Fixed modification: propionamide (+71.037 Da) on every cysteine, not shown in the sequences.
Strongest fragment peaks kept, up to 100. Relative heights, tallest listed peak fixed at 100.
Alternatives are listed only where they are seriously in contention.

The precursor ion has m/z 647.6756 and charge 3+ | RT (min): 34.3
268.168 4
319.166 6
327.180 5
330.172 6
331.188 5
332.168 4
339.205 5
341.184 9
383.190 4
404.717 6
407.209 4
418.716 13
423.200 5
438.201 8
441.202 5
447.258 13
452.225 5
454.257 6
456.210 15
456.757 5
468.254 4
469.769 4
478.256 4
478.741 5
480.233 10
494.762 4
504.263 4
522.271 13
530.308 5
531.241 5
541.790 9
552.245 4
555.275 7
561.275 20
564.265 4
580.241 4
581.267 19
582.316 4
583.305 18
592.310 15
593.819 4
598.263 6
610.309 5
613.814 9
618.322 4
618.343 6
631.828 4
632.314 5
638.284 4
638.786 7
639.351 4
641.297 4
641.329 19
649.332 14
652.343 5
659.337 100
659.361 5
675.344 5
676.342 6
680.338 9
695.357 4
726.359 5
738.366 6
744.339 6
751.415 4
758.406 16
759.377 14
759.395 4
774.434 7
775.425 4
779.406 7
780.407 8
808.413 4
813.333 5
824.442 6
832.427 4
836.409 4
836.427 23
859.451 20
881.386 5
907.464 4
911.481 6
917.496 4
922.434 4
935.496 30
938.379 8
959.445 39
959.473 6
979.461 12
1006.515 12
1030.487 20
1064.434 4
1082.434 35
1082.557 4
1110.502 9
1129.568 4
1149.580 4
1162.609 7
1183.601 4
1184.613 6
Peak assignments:
y6: 659.337
b9: 935.496
b8: 836.427
y8: 859.451
b5: 581.267
y6-H2O: 641.329
b11-H2O^2: 583.305
y7: 758.406
b11^2: 592.310
int. PDKD: 456.210
y4: 447.258
b8^2: 418.716
y9: 1006.515
b10^2: 541.790
b6: 680.338
int. PDK: 341.184
b7: 779.406
y11: 1162.609
y3: 319.166
y6^2: 330.172
int. GHEV: 423.200
b4: 452.225
a6: 652.343
b10: 1082.557
b9^2: 468.254
a7: 751.415
y9-H2O^2: 494.762
b9-H2O: 917.496
b11: 1183.601
Proposed sequence: KEGHEVVGVFTVPDKDGK (0.99)
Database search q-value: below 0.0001
Species: Homo sapiens

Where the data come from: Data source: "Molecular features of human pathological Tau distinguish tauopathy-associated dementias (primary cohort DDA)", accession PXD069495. The sample was obtained from Homo sapiens. Conditions of this sample: material: cerebral cortex; clinical group: chronic traumatic encephalopathy; extract: sarkosyl-insoluble fraction. Proteolysis was carried out with trypsin. Spectra from timsTOF Pro.